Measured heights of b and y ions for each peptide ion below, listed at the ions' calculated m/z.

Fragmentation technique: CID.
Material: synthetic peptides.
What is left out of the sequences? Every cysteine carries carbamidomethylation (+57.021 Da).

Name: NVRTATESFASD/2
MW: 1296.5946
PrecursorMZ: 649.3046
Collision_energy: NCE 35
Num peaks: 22
214.119 2 b2
221.077 23 y2
292.114 12 y3
370.220 8 b3
430.217 1 b8++
439.182 10 y4
471.267 3 b4
503.751 18 b9++
526.214 25 y5
539.270 71 b10++
542.305 13 b5
582.786 100 b11++
592.283 2 y11++
643.352 3 b6
756.305 7 y7
772.395 32 b7
827.342 2 y8
859.427 18 b8
928.389 5 y9
1006.495 39 b9
1077.532 53 b10
1084.491 8 y10

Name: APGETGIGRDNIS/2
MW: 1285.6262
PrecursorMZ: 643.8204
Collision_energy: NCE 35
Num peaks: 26
219.134 1 y2
226.119 2 b3
355.161 11 b4
387.709 3 y7++
416.220 5 y8++
420.222 2 b9++
456.209 8 b5
466.743 1 y9++
477.736 4 b10++
513.230 3 b6
531.265 2 y10++
534.757 34 b11++
559.775 2 y11++
591.299 100 b12++
604.305 3 y5
608.302 62 y12++
626.314 72 b7
661.326 27 y6
774.410 8 y7
831.432 20 y8
839.437 3 b9
932.480 31 y9
954.464 6 b10
1061.522 2 y10
1068.507 10 b11
1118.544 10 y11

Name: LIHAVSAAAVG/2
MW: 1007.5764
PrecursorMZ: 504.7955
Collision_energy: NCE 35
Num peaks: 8
175.108 3 y2
382.227 1 b8++
417.745 26 b9++
467.279 100 b10++
475.251 1 y6
534.340 2 b5
763.446 3 b8
834.483 38 b9

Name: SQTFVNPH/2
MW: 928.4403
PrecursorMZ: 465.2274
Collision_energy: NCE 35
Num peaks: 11
156.077 5 y1
216.098 52 b2
253.130 16 y2
317.146 14 b3
357.682 2 y6++
367.172 24 y3
421.711 2 y7++
563.282 14 b5
613.309 36 y5
677.325 4 b6
714.357 100 y6

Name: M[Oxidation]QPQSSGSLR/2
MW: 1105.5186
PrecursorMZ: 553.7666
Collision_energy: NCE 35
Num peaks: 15
276.101 29 b2
373.154 3 b3
375.235 2 y3
416.220 12 y8++
432.257 5 y4
480.249 1 y9++
501.213 5 b4
519.289 8 y5
588.245 3 b5
606.321 8 y6
675.277 1 b6
734.379 2 y7
831.432 100 y8
932.414 2 b9
959.490 2 y9

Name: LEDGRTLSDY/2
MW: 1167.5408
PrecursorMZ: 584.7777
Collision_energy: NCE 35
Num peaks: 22
182.081 17 y1
243.134 29 b2
297.108 21 y2
358.161 4 b3
384.140 7 y3
393.211 2 b7++
415.182 19 b4
436.727 6 b8++
463.714 5 y8++
494.241 63 b9++
497.224 7 y4
528.236 8 y9++
571.283 7 b5
598.272 2 y5
672.331 11 b6
754.373 14 y6
785.415 16 b7
811.394 5 y7
872.447 66 b8
926.421 100 y8
987.474 46 b9
1055.464 6 y9

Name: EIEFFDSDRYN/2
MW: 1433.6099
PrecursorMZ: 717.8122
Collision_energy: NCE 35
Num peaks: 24
243.134 6 b2
296.124 8 y2
372.177 12 b3
385.159 2 y6++
452.225 12 y3
458.693 3 y7++
519.245 9 b4
532.228 11 y8++
567.252 20 y4
570.254 21 b9++
596.749 17 y9++
651.786 33 b10++
653.291 20 y10++
654.284 48 y5
666.313 16 b5
769.311 100 y6
781.340 10 b6
868.372 5 b7
916.380 92 y7
983.399 6 b8
1063.448 51 y8
1139.500 28 b9
1192.491 29 y9
1302.564 16 b10

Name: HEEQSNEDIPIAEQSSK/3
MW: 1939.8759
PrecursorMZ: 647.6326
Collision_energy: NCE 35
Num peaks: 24
234.145 2 y2
321.177 2 y3
427.667 3 b7++
430.230 100 y8++
449.235 3 y4
485.181 9 b8++
486.772 4 y9++
524.210 5 b4
541.723 52 b9++
544.285 1 y10++
578.278 6 y5
590.249 7 b10++
611.242 2 b5
682.310 6 b12++
725.285 1 b6
746.831 2 b13++
762.399 4 y7
810.860 3 b14++
854.328 7 b7
859.452 70 y8
897.892 3 b16++
969.354 27 b8
972.536 1 y9
1082.438 38 b9

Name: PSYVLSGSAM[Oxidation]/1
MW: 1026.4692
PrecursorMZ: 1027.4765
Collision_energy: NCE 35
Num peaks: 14
324.122 3 y3
348.155 10 b3
381.144 6 y4
447.224 39 b4
468.176 49 y5
560.308 66 b5
581.260 76 y6
647.340 53 b6
680.328 21 y7
704.361 27 b7
791.393 63 b8
843.392 20 y8
862.430 100 b9
930.424 3 y9

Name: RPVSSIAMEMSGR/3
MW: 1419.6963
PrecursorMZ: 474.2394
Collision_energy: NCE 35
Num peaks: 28
175.119 4 y1
225.610 3 y4++
232.140 23 y2
254.161 2 b2
290.131 7 y5++
319.172 40 y3
320.692 12 b6++
353.230 2 b3
355.652 94 y6++
391.170 21 y7++
421.731 85 b8++
440.262 2 b4
447.712 3 y8++
450.213 77 y4
486.253 100 b9++
491.228 2 y9++
527.294 7 b5
551.773 40 b10++
579.255 62 y5
595.289 58 b11++
623.800 2 b12++
632.805 4 y12++
640.378 32 b6
710.296 33 y6
711.415 59 b7
781.333 10 y7
842.455 11 b8
971.498 5 b9

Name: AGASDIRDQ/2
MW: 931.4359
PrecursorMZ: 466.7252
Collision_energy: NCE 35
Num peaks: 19
147.076 7 y1
200.103 36 b3
262.103 19 y2
287.135 31 b4
323.661 1 y5++
336.177 3 b7++
367.177 23 y6++
393.691 17 b8++
402.162 100 b5
418.204 63 y3
431.207 37 y8++
515.246 23 b6
531.289 86 y4
646.315 94 y5
671.347 29 b7
733.348 96 y6
786.374 26 b8
804.385 19 y7
861.406 6 y8

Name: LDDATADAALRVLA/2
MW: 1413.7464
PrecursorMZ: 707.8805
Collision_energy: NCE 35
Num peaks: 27
302.207 3 y3
344.145 3 b3
415.182 2 b4
458.309 13 y4
500.793 4 y10++
516.230 4 b5
536.311 2 y11++
557.280 33 b11++
571.393 13 y5
587.267 4 b6
593.825 6 y12++
606.815 59 b12++
642.430 13 y6
651.338 13 y13++
663.357 100 b13++
713.467 3 y7
773.331 3 b8
828.494 11 y8
844.368 6 b9
899.531 11 y9
957.452 7 b10
1000.579 6 y10
1071.616 3 y11
1113.553 10 b11
1186.643 1 y12
1212.622 19 b12
1301.670 1 y13

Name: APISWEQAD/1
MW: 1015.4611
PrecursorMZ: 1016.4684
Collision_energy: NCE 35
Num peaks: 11
333.140 1 y3
369.213 3 b4
462.183 4 y4
555.293 12 b5
648.262 12 y5
684.335 41 b6
735.294 12 y6
812.394 78 b7
848.378 8 y7
883.431 100 b8
945.431 9 y8

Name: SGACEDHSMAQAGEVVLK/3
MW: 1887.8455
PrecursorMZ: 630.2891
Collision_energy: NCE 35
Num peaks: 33
216.098 2 b3
260.197 4 y2
358.221 2 y7++
359.265 5 y3
376.129 4 b4
422.648 12 b8++
458.334 18 y4
488.168 12 b9++
505.171 4 b5
523.687 20 b10++
566.805 2 y11++
587.376 62 y5
620.198 5 b6
623.235 30 b12++
644.398 100 y6
651.746 5 b13++
692.848 11 y13++
715.435 84 y7
716.267 30 b14++
757.257 22 b7
765.801 9 b15++
815.335 12 b16++
837.385 45 y15++
843.493 24 y8
844.289 12 b8
871.877 11 b17++
872.903 15 y16++
901.414 6 y17++
914.531 15 y9
975.329 18 b9
1045.571 1 y10
1046.367 19 b10
1174.425 2 b11